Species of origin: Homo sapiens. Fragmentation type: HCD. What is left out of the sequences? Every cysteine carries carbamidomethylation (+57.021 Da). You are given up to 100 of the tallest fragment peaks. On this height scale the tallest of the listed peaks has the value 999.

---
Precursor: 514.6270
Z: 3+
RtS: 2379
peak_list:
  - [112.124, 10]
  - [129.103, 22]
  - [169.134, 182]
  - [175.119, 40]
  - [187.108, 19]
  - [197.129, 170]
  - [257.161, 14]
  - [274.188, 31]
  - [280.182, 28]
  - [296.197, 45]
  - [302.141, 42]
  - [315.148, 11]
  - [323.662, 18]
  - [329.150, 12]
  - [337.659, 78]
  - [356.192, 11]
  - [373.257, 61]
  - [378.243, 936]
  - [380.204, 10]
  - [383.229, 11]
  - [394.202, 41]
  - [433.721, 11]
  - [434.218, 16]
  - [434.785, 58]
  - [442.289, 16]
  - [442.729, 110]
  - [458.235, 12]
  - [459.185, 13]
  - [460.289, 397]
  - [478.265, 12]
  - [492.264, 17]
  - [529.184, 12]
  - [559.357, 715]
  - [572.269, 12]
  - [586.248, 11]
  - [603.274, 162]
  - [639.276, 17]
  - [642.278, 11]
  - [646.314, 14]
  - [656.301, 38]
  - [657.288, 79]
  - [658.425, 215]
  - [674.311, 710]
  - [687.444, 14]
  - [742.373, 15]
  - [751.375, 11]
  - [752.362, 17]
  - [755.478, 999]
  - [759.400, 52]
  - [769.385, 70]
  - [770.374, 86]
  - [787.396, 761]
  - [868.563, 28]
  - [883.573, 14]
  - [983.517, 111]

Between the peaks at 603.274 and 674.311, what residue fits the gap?
The gap equals 71.037 and corresponds to alanine (A), which has a residue mass of 71.037.

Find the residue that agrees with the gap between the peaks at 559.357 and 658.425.
For a gap of 99.068, the match is valine (V), with residue mass 99.068.

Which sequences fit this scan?
KSSENGALPVVSVVR
Reliability: firm
Other possibilities: none in contention

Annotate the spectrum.
y1 175.119
y2 274.188
y3 373.257
y4 460.289
y5 559.357
y5^2+ 280.182
y6 658.425
y7 755.478
y7^2+ 378.243
y8 868.563
y8^2+ 434.785
b6 603.274
b6^2+ 302.141
b7 674.311
b7^2+ 337.659
b8 787.396
b8^2+ 394.202
b9^2+ 442.729
b10 983.517
b10^2+ 492.264
y2-NH3 257.161
b6-NH3 586.248
b7-H2O 656.301
b7-NH3 657.288
b8-H2O 769.385
b8-NH3 770.374
b9-H2O^2+ 433.721
b9-NH3^2+ 434.218
a7 646.314
a8 759.400
internal PV-CO 169.134
internal VS 187.108
internal PV 197.129
internal PVV 296.197
internal NGAL 356.192
internal PVVS 383.229

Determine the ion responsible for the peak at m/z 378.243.
The ion observed at m/z 378.243 is y7^2+. It represents the last 7 residues (PVVSVVR), charge 2+.

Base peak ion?
The peak at m/z 755.478 belongs to y7, i.e. the last 7 residues (PVVSVVR), charge 1+.

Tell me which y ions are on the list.
y1, y2, y3, y4, y5, y6, y7 and y8.

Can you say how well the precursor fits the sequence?
Compared with the calculated m/z (514.6264), the error amounts to +1.2 ppm.